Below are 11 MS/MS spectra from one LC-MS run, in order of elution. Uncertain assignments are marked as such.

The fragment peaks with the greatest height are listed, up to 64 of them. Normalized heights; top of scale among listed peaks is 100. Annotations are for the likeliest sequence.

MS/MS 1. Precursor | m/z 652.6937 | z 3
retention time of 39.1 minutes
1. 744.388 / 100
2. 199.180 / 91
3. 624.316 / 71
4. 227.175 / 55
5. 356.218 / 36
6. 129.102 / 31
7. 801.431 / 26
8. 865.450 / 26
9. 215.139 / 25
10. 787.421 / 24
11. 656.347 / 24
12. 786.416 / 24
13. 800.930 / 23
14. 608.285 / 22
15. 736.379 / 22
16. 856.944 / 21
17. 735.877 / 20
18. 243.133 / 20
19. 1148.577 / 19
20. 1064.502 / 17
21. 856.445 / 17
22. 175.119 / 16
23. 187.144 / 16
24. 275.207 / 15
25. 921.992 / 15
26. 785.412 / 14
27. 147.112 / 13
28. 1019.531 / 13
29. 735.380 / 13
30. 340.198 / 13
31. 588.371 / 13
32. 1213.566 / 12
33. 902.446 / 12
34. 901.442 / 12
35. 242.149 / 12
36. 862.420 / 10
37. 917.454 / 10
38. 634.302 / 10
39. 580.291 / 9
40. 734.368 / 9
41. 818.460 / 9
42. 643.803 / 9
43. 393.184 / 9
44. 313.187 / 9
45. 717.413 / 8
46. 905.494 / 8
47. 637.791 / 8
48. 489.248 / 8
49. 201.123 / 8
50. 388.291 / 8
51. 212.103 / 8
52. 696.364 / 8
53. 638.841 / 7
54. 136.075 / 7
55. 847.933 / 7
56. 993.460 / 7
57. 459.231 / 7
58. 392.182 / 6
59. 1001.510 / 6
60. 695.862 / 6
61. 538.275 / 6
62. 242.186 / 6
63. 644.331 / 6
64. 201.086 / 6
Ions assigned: nothing assigned
Assignment: no peptide assigned

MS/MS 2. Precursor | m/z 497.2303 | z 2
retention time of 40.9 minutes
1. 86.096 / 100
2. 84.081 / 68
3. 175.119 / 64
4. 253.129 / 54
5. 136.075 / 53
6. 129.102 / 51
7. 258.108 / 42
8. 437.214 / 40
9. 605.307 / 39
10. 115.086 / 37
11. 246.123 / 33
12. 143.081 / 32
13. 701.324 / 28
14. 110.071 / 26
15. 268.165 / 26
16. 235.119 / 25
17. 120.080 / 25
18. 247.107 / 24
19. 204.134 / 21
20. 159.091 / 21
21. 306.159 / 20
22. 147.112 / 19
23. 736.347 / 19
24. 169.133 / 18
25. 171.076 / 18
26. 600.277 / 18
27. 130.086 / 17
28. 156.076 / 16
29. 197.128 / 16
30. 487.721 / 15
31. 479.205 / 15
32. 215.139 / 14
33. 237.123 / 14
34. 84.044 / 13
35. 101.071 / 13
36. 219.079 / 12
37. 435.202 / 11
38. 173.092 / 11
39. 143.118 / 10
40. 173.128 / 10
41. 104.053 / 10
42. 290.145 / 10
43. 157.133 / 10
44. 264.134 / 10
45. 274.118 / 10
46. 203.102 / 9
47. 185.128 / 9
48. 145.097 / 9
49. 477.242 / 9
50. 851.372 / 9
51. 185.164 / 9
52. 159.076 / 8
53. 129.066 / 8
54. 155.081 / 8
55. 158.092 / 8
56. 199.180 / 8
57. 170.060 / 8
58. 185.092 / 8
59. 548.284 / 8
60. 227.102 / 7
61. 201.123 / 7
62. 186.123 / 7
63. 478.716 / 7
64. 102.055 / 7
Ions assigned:
- 175.119: y1 +R
- 290.145: y2 +D
- 437.214: y3 +F
- 600.277: y4 +Y
- 701.324: y5 +T
- 158.092: y1-NH3
- 274.118: b2-H2O
- 101.071: a1
- 264.134: a2
- 487.721: precursor-H2O^2
- 84.044: Imm-Q-NH3
- 120.080: Imm-F
- 136.075: Imm-Y
Assignment: QYTYFDR with an M+1 precursor (0.99)

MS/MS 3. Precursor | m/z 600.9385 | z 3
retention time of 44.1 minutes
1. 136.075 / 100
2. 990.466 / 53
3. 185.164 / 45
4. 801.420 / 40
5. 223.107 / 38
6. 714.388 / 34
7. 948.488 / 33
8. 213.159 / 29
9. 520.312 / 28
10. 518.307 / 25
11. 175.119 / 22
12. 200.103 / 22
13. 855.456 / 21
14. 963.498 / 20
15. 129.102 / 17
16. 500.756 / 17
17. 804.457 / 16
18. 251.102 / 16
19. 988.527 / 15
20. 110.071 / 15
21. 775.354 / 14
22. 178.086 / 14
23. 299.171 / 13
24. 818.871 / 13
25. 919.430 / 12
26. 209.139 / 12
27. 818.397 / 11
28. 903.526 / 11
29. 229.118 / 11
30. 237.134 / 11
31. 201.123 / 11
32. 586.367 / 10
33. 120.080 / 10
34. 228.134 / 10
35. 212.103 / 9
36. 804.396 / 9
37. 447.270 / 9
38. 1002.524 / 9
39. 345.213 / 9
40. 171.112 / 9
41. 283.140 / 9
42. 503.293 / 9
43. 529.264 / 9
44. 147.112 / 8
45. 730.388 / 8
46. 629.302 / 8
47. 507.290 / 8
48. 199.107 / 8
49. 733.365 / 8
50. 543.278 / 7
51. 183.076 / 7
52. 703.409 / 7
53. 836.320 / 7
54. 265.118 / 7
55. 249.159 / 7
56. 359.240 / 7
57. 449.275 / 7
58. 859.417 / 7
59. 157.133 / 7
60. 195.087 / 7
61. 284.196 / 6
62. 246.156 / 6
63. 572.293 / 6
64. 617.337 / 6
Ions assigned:
- 175.119: y1 +R
- 617.337: y5
- 714.388: y6 +P
- 801.420: y7 +S
- 948.488: y8 +F
- 543.278: y9^2 +H
- 629.302: y11^2 +DG
- 775.354: y13^2 +YE
- 818.871: y14^2 +S
- 251.102: b2 +YS
- 223.107: a2
- 110.071: Imm-H
- 120.080: Imm-F
- 136.075: Imm-Y
Assignment: YSYEDGHFSPTNINR with an M+1 precursor (0.99)

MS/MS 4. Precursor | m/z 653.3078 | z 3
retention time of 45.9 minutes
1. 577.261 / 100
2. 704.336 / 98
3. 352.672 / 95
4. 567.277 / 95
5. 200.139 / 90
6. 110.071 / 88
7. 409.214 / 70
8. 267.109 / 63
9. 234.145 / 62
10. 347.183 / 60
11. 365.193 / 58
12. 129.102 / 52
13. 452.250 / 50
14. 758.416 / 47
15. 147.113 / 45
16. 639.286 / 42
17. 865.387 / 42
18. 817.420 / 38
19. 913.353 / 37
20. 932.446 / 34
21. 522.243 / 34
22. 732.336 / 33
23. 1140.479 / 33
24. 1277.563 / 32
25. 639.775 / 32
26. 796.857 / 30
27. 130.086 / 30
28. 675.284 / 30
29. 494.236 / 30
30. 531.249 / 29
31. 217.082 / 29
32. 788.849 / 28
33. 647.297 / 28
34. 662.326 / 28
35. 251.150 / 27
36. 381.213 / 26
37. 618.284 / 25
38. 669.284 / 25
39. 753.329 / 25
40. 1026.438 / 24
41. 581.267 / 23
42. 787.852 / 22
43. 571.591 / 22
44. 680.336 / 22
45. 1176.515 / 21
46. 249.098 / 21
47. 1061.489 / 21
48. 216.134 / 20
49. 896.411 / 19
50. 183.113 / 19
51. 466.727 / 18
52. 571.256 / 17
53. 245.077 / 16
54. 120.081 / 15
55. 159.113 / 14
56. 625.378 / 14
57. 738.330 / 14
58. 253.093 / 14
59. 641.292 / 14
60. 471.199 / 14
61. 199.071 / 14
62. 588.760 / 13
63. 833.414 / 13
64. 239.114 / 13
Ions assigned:
- 147.113: y1 +K
- 234.145: y2 +S
- 381.213: y3 +F
- 452.250: y4 +A
- 567.277: y5 +D
- 704.336: y6 +H
- 352.672: y6^2
- 817.420: y7 +L
- 409.214: y7^2
- 932.446: y8 +D
- 466.727: y8^2
- 1061.489: y9 +E
- 531.249: y9^2
- 1176.515: y10 +D
- 588.760: y10^2
- 1277.563: y11 +T
- 639.286: y11^2
- 732.336: y13^2 +SV
- 796.857: y14^2 +E
- 865.387: y15^2 +H
- 577.261: y15^3
- 365.193: b3 +NLH
- 494.236: b4 +E
- 581.267: b5 +S
- 680.336: b6 +V
- 896.411: b8 +TD
- 1140.479: b10 +ED
- 753.329: b13^2 +LHD
- 788.849: b14^2 +A
- 129.102: y1-H2O
- 130.086: y1-NH3
- 216.134: y2-H2O
- 522.243: y9-H2O^2
- 787.852: y14-H2O^2
- 347.183: b3-H2O
- 662.326: b6-H2O
- 618.284: b11-H2O^2
- 200.139: a2
- 647.297: precursor-NH3^3
- 199.071: internal ES-H2O
- 217.082: internal ES
- 239.114: internal HE-CO
- 245.077: internal DE
- 249.098: internal HE-H2O
- 251.150: internal LH
- 253.093: internal HD
- 267.109: internal HE
- 471.199: internal HDAF
- 110.071: Imm-H
- 120.081: Imm-F
Assignment: NLHESVTDEDLHDAFSK with an M+1 precursor (0.90)

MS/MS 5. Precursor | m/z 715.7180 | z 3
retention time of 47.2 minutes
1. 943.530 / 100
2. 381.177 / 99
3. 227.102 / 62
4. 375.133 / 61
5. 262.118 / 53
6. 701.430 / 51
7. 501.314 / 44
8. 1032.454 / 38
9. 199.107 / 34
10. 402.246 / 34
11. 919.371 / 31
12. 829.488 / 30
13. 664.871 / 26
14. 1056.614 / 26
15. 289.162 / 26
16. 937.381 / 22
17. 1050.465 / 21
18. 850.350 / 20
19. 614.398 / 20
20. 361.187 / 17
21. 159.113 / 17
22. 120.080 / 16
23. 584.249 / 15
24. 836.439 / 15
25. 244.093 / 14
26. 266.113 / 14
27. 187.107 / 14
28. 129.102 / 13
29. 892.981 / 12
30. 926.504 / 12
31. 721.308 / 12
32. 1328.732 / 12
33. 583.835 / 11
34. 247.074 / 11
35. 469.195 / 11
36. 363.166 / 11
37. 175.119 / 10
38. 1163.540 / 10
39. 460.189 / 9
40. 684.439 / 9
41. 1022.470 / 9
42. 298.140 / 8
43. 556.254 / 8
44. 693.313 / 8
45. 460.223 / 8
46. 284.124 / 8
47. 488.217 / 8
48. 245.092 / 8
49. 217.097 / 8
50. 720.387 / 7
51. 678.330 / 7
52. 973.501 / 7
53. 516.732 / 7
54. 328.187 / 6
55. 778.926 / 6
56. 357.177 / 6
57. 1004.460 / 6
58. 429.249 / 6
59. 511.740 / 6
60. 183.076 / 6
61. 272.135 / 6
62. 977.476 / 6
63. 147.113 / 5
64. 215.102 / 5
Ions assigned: nothing assigned
Assignment: no reliable match

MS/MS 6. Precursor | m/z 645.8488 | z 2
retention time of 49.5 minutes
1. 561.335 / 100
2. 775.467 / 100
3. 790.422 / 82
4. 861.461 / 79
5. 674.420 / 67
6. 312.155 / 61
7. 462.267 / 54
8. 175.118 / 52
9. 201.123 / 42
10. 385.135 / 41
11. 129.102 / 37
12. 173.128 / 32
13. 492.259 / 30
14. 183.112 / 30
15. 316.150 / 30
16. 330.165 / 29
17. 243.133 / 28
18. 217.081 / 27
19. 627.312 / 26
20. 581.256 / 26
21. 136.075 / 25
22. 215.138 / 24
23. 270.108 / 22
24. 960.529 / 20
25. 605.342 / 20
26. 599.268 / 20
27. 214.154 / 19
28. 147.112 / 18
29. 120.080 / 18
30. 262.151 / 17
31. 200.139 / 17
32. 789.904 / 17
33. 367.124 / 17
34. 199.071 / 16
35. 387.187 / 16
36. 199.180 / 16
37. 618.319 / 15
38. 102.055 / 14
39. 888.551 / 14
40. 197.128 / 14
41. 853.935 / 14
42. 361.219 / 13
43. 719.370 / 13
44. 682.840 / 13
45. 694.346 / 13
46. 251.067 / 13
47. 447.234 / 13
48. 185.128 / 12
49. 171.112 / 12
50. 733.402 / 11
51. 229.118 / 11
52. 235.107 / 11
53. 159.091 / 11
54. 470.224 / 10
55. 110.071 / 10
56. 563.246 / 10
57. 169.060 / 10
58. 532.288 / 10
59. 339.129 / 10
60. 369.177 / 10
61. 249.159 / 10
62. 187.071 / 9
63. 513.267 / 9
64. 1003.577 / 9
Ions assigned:
- 175.118: y1 +R
- 492.259: y4 +SMV
- 605.342: y5 +L
- 733.402: y6 +Q
- 790.422: y7 +G
- 861.461: y8 +A
- 960.529: y9 +V
- 201.123: b2 +IS
- 330.165: b3 +E
- 183.112: b2-H2O
- 312.155: b3-H2O
- 173.128: a2
- 316.150: internal SEV
- 387.187: internal SEVA
- 102.055: Imm-E
Assignment: ISEVAGQLSMVR with an M+1 precursor (0.99)

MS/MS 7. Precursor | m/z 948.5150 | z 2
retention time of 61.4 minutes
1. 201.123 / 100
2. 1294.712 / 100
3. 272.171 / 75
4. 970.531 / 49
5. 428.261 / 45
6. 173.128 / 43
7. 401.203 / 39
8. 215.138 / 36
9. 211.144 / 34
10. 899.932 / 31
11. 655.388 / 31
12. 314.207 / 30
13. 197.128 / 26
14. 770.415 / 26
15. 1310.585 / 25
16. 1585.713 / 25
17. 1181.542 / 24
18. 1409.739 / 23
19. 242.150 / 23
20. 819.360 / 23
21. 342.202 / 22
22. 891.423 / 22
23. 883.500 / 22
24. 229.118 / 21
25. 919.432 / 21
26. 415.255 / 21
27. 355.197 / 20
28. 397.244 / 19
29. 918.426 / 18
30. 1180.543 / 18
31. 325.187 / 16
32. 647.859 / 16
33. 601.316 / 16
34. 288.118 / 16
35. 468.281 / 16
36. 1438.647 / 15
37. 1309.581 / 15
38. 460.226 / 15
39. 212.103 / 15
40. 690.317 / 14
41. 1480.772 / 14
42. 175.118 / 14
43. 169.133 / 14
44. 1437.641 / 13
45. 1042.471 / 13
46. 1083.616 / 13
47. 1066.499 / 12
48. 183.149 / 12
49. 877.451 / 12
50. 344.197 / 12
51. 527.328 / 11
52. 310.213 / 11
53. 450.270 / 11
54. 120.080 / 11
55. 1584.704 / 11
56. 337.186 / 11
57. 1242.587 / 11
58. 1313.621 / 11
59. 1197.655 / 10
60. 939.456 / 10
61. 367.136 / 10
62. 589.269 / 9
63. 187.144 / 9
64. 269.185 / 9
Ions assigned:
- 175.118: y1 +R
- 272.171: y2 +P
- 428.261: y4 +GV
- 527.328: y5 +V
- 655.388: y6 +Q
- 770.415: y7 +D
- 883.500: y8 +I
- 970.531: y9 +S
- 1083.616: y10 +L
- 1197.655: y11 +N
- 1294.712: y12 +P
- 647.859: y12^2
- 1409.739: y13 +D
- 1480.772: y14 +A
- 201.123: b2 +TV
- 314.207: b3 +I
- 415.255: b4 +T
- 601.316: b6 +AD
- 397.244: b4-H2O
- 468.281: b5-H2O
- 173.128: a2
- 169.133: internal VP-CO
- 187.144: internal IT-CO
- 197.128: internal VP
- 212.103: internal PN
- 215.138: internal IT
- 229.118: internal ID
- 288.118: internal TAD
- 325.187: internal PNL
- 401.203: internal ITAD
Assignment: TVITADPNLSIDQVGVPR with an M+1 precursor (0.99)

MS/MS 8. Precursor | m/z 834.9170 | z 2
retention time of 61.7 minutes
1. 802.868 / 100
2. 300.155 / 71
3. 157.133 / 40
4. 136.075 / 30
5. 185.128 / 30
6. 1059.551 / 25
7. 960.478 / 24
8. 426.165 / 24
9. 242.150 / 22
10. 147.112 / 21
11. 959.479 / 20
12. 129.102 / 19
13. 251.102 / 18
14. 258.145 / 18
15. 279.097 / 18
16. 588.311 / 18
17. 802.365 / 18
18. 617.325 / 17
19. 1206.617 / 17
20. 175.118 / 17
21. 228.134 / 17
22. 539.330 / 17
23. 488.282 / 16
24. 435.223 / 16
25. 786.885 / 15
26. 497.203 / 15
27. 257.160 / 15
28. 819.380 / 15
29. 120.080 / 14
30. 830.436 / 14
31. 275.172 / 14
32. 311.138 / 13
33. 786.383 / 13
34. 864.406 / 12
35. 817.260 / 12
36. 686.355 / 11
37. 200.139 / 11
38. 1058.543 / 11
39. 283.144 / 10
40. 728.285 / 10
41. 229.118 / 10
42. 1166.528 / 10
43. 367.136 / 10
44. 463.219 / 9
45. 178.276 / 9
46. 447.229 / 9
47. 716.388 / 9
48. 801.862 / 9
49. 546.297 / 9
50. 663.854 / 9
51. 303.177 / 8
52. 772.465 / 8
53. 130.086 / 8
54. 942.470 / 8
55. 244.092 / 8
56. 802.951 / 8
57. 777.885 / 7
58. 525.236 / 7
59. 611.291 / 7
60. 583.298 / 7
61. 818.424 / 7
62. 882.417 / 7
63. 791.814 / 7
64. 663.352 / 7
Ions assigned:
- 147.112: y1 +K
- 275.172: y2 +Q
- 488.282: y4 +NV
- 617.325: y5 +E
- 716.388: y6 +V
- 830.436: y7 +N
- 959.479: y8 +E
- 1058.543: y9 +V
- 185.128: b2 +AI
- 300.155: b3 +D
- 463.219: b4 +Y
- 129.102: y1-H2O
- 130.086: y1-NH3
- 257.160: y2-H2O
- 258.145: y2-NH3
- 157.133: a2
- 435.223: a4
- 426.165: internal DYF
- 525.236: internal DYFV
- 120.080: Imm-F
- 136.075: Imm-Y
- 960.478: y8 isotope
- 1059.551: y9 isotope
Assignment: AIDYFVENVENVQK with an M+1 precursor (0.99)

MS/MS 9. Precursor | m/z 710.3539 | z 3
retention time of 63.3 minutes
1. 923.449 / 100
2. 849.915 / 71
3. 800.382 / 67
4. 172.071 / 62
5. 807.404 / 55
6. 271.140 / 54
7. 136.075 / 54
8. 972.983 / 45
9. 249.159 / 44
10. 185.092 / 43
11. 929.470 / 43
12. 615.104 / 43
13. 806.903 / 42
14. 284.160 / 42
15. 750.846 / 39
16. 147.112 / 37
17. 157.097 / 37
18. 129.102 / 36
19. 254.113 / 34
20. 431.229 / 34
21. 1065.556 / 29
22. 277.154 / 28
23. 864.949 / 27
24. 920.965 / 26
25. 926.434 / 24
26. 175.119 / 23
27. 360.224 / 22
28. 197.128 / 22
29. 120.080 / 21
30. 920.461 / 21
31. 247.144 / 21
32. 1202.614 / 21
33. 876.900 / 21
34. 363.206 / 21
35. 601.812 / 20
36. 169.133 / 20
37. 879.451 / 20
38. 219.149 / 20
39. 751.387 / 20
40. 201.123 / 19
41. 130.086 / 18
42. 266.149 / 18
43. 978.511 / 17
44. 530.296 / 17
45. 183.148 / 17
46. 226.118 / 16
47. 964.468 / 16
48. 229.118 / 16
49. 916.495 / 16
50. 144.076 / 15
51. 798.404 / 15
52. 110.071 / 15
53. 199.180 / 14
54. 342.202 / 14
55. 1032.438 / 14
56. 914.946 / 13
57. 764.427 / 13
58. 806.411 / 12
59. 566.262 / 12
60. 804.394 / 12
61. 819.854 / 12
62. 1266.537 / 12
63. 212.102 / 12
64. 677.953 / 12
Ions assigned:
- 147.112: y1 +K
- 360.224: y3 +NV
- 764.427: y6 +QYL
- 879.451: y7 +D
- 1065.556: y9 +SV
- 1202.614: y10 +H
- 601.812: y10^2
- 751.387: y13^2 +GEL
- 864.949: y15^2 +VQ
- 929.470: y16^2 +E
- 172.071: b2 +NG
- 271.140: b3 +V
- 129.102: y1-H2O
- 130.086: y1-NH3
- 431.229: y7-H2O^2
- 806.411: y14-H2O^2
- 806.903: y14-NH3^2
- 920.461: y16-H2O^2
- 920.965: y16-NH3^2
- 254.113: b3-NH3
- 144.076: a2
- 110.071: Imm-H
- 136.075: Imm-Y
- 807.404: y14-NH3^2 isotope
Assignment: NGVEVQGELHSVDQYLNVK with an M+1 precursor (0.80); N[Deamidated]GVEVQGELHSVDQYLNVK (0.05)

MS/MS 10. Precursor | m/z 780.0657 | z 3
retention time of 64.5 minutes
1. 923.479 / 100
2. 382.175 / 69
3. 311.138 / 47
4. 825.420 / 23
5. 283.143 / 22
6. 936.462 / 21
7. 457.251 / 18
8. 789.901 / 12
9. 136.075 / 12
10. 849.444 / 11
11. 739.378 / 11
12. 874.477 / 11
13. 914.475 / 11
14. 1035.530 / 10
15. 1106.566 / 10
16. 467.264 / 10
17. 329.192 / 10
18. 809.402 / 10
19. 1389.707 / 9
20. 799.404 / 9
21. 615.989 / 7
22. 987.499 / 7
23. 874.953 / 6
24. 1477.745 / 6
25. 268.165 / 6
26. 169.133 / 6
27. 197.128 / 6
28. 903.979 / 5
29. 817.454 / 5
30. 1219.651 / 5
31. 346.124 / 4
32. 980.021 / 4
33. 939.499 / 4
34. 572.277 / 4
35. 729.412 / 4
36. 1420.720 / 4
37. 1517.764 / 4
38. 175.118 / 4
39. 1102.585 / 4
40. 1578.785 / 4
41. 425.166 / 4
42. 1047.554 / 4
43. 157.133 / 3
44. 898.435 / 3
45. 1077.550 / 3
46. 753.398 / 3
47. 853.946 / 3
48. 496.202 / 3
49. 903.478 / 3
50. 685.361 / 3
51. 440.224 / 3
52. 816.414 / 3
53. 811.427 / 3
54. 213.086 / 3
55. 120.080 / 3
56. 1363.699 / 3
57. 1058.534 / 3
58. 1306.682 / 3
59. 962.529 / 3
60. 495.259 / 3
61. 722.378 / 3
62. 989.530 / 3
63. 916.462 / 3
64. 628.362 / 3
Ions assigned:
- 175.118: y1 +R
- 849.444: y7
- 962.529: y8 +I
- 1077.550: y9 +D
- 853.946: y14^2
- 903.478: y15^2 +V
- 213.086: b2-H2O
- 120.080: Imm-F
- 903.979: y15^2 isotope
Assignment: ETETAVLLHEHDIPTLEFSR with an M+1 precursor (0.80)

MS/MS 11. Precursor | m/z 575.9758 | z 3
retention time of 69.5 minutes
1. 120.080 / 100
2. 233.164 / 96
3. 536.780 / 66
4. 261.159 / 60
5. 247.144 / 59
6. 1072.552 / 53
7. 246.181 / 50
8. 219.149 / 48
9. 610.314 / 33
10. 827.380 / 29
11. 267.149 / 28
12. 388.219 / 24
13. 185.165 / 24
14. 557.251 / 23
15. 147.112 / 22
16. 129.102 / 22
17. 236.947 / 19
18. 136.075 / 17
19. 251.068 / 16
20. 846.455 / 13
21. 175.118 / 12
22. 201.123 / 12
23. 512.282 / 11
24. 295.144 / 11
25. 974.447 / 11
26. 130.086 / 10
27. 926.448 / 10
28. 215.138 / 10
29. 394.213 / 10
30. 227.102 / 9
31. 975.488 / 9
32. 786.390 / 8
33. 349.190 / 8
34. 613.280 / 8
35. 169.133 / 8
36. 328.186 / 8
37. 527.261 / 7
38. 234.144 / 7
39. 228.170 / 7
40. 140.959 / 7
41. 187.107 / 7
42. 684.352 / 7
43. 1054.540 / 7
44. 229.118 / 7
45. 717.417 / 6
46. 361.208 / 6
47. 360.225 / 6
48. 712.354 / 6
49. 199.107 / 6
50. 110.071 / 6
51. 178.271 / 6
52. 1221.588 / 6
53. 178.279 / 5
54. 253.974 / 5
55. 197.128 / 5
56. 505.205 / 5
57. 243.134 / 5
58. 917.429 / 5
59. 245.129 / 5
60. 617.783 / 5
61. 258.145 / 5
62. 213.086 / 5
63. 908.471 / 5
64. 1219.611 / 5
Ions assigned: nothing assigned
Assignment: no peptide assigned

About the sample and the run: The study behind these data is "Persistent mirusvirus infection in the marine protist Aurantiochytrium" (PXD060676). Cell pellets lysed in NP-40/deoxycholate buffer, benzonase-treated, SDS/DTT denatured, alkylated, bead-based (SP3-like) cleanup, trypsin/Lys-C digestion, SPE desalting; nanoLC C18 on Orbitrap Fusion Lumos, DDA or DIA with three gas-phase m/z range injections. The sample: organism: Aurantiochytrium limacinum; strain: ATCC MYA-1381. The peptides come from proteins digested with trypsin. Instrument: Orbitrap Fusion Lumos, HCD.